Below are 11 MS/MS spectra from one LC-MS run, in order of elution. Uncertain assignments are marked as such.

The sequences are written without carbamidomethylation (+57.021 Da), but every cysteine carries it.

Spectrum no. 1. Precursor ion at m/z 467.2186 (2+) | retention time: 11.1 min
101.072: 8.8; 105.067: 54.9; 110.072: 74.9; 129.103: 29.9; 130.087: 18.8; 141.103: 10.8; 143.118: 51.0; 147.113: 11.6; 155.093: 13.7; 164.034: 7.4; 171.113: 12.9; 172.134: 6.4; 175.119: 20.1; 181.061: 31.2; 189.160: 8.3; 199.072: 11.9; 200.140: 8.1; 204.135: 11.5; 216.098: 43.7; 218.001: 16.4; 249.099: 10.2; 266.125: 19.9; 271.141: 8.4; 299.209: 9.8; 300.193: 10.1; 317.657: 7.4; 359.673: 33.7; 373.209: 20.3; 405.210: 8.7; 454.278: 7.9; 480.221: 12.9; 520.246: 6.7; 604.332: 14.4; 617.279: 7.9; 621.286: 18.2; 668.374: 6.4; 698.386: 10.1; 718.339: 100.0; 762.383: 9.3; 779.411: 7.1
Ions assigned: 175.119 [y1 +R], 405.210 [y3 +TE], 621.286 [y5 +SE], 718.339 [y6 +P], 359.673 [y6++], 216.098 [b2 +SQ], 199.072 [b2-NH3], 101.072 [imm. Q]
Peptide candidates:
1) SQPSETER (medium)
Observed mass: 932.423 Da

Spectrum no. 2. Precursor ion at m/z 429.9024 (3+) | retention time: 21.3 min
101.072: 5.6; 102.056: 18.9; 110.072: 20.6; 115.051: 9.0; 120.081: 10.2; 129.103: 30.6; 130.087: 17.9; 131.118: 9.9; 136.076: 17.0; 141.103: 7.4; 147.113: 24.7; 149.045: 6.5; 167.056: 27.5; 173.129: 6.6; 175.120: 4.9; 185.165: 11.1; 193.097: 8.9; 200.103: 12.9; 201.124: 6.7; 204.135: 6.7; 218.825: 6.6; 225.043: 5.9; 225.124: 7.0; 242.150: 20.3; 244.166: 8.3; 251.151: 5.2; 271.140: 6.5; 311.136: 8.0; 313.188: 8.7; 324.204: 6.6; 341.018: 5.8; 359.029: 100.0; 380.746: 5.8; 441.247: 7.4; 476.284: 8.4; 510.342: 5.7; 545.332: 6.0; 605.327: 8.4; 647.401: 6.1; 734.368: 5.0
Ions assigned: 147.113 [y1 +K], 476.284 [y3 +SK(+114.04)], 605.327 [y4 +E], 734.368 [y5 +E], 242.150 [b2 +LQ], 313.188 [b3 +A], 441.247 [b4 +Q], 129.103 [y1-H2O], 130.087 [y1-NH3], 225.124 [b2-NH3], 101.072 [imm. Q], 102.056 [imm. E]
Peptide candidates:
1) LQAQLEESK(+114.04)K (high)
Matched intensity: 32%
Observed mass: 1286.685 Da
Order not shown by the fragments: L1-Q2, S8-K9

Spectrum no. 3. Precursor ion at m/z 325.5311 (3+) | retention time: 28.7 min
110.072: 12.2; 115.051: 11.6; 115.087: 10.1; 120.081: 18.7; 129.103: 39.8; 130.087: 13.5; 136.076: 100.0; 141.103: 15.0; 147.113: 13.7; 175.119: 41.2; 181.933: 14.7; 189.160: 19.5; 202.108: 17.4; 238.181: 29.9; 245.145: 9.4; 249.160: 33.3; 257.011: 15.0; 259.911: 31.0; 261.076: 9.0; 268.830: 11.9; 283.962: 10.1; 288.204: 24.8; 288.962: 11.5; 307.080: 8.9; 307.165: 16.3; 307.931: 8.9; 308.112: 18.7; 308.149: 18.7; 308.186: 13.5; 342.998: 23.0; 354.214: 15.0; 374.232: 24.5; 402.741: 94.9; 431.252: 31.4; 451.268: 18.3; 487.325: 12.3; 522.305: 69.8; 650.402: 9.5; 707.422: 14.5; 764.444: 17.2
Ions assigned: 175.119 [y1 +R], 288.204 [y2 +I], 451.268 [y3 +Y], 522.305 [y4 +A], 764.444 [y5 +K(+114.04)], 431.252 [y6++ +P], 136.076 [imm. Y]
Peptide candidates:
1) IPK(+114.04)AYIR (high)
Matched intensity: 33%
Observed mass: 973.571 Da
Order not shown by the fragments: none

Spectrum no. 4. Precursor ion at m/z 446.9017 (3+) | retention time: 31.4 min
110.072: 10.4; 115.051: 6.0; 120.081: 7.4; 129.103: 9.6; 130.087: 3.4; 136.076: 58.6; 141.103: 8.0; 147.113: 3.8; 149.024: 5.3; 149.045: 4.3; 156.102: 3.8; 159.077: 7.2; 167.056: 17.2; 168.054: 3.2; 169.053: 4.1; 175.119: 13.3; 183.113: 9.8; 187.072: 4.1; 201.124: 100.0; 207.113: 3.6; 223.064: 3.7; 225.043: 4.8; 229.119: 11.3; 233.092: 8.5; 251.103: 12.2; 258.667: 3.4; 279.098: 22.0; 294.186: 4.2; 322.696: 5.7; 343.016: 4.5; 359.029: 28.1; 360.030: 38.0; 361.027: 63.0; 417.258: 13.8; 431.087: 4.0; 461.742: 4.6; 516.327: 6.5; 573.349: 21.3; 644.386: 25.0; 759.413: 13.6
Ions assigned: 175.119 [y1 +R], 516.327 [y4 +RGK], 258.667 [y4++], 644.386 [y5 +Q], 322.696 [y5++], 759.413 [y6 +D], 120.081 [imm. F]
Peptide candidates:
1) VFDAFDQRGKR (low)
Observed mass: 1337.683 Da

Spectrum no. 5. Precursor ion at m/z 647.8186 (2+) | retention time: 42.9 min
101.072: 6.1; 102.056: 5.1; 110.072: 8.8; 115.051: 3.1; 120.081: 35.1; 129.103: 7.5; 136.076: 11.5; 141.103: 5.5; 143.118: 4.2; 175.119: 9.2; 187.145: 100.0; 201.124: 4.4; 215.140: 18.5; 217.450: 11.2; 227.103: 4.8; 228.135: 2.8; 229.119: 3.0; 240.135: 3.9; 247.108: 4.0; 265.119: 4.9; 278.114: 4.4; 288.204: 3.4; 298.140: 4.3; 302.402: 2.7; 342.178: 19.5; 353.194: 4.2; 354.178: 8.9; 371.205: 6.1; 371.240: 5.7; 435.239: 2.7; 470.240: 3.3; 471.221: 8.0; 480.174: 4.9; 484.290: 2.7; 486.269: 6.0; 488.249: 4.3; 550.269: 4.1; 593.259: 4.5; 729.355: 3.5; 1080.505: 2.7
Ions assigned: nothing assigned
Peptide candidates: not identified
Observed mass: 1293.623 Da

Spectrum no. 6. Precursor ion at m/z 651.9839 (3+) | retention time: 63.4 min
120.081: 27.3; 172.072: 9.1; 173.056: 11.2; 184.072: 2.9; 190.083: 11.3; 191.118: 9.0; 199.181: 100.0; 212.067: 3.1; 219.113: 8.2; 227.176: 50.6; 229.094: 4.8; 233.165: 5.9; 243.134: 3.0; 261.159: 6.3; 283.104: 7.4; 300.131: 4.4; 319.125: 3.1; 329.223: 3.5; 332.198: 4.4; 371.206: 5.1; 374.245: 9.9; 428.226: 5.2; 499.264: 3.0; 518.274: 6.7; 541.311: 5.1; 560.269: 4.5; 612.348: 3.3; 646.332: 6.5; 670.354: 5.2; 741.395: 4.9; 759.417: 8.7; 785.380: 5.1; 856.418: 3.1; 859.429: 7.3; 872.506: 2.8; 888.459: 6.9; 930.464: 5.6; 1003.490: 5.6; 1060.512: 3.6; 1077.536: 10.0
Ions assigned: 261.159 [y1 +K(+114.04)], 229.094 [b2 +NN], 300.131 [b3 +A], 212.067 [b2-NH3], 283.104 [b3-NH3], 120.081 [imm. F]
Peptide candidates:
1) NNAFIVASFENKDENK(+114.04) (very low)
Observed mass: 1952.930 Da

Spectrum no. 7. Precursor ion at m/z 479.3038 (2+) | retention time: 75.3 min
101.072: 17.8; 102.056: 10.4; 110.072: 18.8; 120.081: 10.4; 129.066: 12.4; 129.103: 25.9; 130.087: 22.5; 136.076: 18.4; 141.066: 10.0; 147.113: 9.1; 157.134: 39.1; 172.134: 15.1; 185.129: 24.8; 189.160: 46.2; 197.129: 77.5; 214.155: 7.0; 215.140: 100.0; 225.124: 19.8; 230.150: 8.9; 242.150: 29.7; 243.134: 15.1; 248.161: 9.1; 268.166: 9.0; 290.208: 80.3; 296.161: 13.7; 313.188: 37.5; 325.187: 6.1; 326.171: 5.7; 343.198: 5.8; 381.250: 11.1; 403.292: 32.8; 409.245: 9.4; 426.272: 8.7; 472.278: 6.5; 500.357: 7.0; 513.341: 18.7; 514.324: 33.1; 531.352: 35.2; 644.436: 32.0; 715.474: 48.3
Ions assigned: 147.113 [y1 +K], 531.352 [y5], 644.436 [y6 +L], 715.474 [y7 +A], 243.134 [b2 +EL], 129.103 [y1-H2O], 130.087 [y1-NH3], 513.341 [y5-H2O], 514.324 [y5-NH3], 225.124 [b2-H2O], 296.161 [b3-H2O], 409.245 [b4-H2O], 102.056 [a1], 215.140 [a2], 343.198 [internal-ALSA]
Peptide candidates:
1) ELALSALLK (fairly high)
Matched intensity: 42%
Observed mass: 956.593 Da
Order not shown by the fragments: E1-L2, S5-L8

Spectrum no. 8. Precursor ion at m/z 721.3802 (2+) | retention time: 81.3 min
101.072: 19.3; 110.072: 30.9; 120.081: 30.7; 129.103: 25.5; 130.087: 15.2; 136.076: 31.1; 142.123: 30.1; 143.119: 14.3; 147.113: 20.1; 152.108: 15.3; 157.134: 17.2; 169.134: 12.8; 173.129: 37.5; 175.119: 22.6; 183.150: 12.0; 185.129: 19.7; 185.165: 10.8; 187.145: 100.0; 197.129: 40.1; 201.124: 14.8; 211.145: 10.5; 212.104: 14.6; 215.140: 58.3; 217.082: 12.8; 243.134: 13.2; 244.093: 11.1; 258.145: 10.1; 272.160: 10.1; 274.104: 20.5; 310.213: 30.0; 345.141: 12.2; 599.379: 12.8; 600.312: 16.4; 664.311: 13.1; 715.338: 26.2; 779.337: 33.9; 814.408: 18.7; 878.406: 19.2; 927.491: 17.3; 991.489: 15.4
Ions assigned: nothing assigned
Peptide candidates: no confident match
Observed mass: 1440.746 Da

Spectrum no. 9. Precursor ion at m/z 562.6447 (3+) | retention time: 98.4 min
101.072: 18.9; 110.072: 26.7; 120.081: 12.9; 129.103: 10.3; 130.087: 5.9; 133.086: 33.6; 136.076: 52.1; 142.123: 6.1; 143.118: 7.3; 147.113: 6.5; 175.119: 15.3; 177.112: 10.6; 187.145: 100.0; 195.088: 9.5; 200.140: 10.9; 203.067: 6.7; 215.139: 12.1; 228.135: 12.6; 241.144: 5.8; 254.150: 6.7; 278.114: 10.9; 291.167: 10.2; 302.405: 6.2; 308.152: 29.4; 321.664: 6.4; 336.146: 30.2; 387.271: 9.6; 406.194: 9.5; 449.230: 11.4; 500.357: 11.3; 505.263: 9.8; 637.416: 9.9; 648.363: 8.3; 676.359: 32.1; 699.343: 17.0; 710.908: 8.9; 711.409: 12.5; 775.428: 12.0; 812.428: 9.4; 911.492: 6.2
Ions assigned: nothing assigned
Peptide candidates: unassigned
Observed mass: 1684.912 Da

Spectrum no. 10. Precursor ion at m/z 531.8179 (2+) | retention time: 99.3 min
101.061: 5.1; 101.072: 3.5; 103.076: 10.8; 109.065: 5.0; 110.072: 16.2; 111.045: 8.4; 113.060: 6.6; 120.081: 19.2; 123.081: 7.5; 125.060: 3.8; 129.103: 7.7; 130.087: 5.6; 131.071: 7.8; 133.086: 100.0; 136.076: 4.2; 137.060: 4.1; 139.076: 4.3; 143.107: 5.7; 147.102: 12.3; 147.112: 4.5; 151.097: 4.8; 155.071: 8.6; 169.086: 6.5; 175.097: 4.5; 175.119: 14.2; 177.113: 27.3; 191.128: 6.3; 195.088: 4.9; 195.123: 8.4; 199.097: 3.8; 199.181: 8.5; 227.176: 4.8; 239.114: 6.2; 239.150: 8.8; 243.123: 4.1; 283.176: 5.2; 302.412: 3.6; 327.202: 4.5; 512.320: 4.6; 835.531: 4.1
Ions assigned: nothing assigned
Peptide candidates: no confident match
Observed mass: 1061.621 Da

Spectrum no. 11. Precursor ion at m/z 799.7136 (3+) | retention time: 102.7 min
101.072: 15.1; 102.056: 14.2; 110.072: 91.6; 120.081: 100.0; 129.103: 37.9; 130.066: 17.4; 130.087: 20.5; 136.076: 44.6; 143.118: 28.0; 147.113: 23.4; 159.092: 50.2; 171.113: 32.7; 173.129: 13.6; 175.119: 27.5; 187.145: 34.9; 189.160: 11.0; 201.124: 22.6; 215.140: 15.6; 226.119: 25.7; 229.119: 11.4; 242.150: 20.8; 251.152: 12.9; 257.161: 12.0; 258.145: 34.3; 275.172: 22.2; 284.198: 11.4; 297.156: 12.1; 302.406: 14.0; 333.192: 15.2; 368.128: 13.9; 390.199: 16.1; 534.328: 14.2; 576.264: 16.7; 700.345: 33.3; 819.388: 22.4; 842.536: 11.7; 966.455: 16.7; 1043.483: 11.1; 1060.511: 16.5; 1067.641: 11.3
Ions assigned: 147.113 [y1 +K], 333.192 [y2 +W], 1060.511 [y8], 171.113 [b2 +GI], 284.198 [b3 +L], 129.103 [y1-H2O], 130.087 [y1-NH3], 1043.483 [y8-NH3], 143.118 [a2], 101.072 [imm. Q], 136.076 [imm. Y], 159.092 [imm. W]
Peptide candidates:
1) GILQYDM(+15.99)WNVTPTDLWDWK (fairly high)
Matched intensity: 31%
Observed mass: 2396.119 Da
Order not shown by the fragments: G1-I2, Q4-T11, P12-D17

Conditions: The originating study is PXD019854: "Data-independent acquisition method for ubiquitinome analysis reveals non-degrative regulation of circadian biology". Sample origin: Homo sapiens. The sample: strain: U2OS; material: cells; treatment: MG132 (proteasome inhibitor); dose: 10 µM; time: 4 h; medium: DMEM with 10% fetal bovine serum; extract: diGly (K-ε-GG) antibody enrichment; fraction: pool P2. The digesting enzyme was trypsin. The spectra come from Q Exactive, and fragmentation was by HCD.